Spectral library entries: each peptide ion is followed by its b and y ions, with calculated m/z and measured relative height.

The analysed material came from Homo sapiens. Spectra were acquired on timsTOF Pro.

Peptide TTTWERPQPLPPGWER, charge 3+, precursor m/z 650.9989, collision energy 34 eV
371.188 999 y6(2+)
500.746 775 b8(2+)
540.285 973 y9(2+)
547.262 870 y4
549.272 388 b9(2+)
619.272 431 b5
644.315 921 y5
654.341 930 b11(2+)
666.862 637 y11(2+)
731.378 740 b13(2+)
731.383 233 y12(2+)
741.368 921 y6
775.373 680 b6
824.418 577 b14(2+)
824.423 904 y13(2+)
872.426 448 b7
874.947 930 y14(2+)
925.471 836 y15(2+)
951.505 344 y8
1000.485 319 b8
1176.616 422 y10
1210.621 198 b10

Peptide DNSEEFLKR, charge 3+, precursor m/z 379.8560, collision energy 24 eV
282.187 367 y4(2+)
303.214 476 y2
346.708 417 y5(2+)
411.229 237 y6(2+)
416.298 999 y3
454.745 476 y7(2+)
563.366 548 y4
575.194 423 b5
692.409 535 y5
821.452 290 y6
908.484 90 y7

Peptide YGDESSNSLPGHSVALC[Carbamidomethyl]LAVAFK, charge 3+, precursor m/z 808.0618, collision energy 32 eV
221.092 767 b2
294.181 705 y2
336.119 356 b3
365.218 759 y3
465.162 565 b4
552.194 449 b5
648.408 263 y6
735.400 658 y14(2+)
791.942 999 y15(2+)
808.439 519 y7
840.301 349 b8
887.889 441 b17(2+)
935.996 395 y18(2+)
953.385 349 b9
979.512 372 y19(2+)
979.949 77 b19(2+)
992.560 426 y9
1044.033 960 y20(2+)
1065.002 821 b21(2+)
1091.628 341 y10
1107.459 70 b11
1130.057 643 y22(2+)
1178.660 240 y11
1469.793 70 y14

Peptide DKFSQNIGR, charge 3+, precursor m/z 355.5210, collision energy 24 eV
232.140 525 y2
244.129 999 b2
294.167 544 y5(2+)
337.683 683 y6(2+)
345.224 392 y3
391.198 341 b3
459.267 752 y4
478.230 215 b4
587.326 152 y5
606.288 405 b5
674.358 392 y6
720.331 322 b6
833.415 57 b7

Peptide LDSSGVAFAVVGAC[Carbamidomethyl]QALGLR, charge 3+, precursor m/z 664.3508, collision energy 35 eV
657.404 291 y6
777.378 632 b8
817.435 923 y7
848.415 734 b9
945.493 999 y9
1044.562 809 y10

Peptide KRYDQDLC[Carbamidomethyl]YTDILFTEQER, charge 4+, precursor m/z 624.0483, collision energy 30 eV
304.162 317 y2
331.659 151 y5(2+)
403.693 469 b6(2+)
405.193 402 y6(2+)
432.220 412 y3
460.235 445 b7(2+)
540.251 426 b8(2+)
561.263 393 y4
563.294 341 b4
621.782 469 b9(2+)
662.310 758 y5
672.306 279 b10(2+)
691.352 223 b5
729.820 999 b11(2+)
786.362 568 b12(2+)
806.379 369 b6
809.379 369 y6
842.904 355 b13(2+)
844.403 402 y13(2+)
919.463 383 b7
922.463 620 y7
1079.494 199 b8
1150.574 156 y9
1242.557 256 b9

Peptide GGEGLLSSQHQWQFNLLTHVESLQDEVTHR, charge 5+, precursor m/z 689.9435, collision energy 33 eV
244.093 431 b3
301.114 594 b4
312.178 95 y2
413.226 930 y3
414.198 879 b5
442.715 740 y7(2+)
512.294 663 y4
527.282 431 b6
607.294 689 y10(2+)
640.805 723 b12(2+)
641.337 723 y5
725.358 999 y12(2+)
756.363 198 y6
775.882 956 y13(2+)
829.405 448 b9
832.424 482 y14(2+)
884.422 672 y7
888.966 491 y15(2+)
945.987 525 y16(2+)
1019.521 827 y17(2+)
1067.527 758 b19(2+)
1094.522 344 b11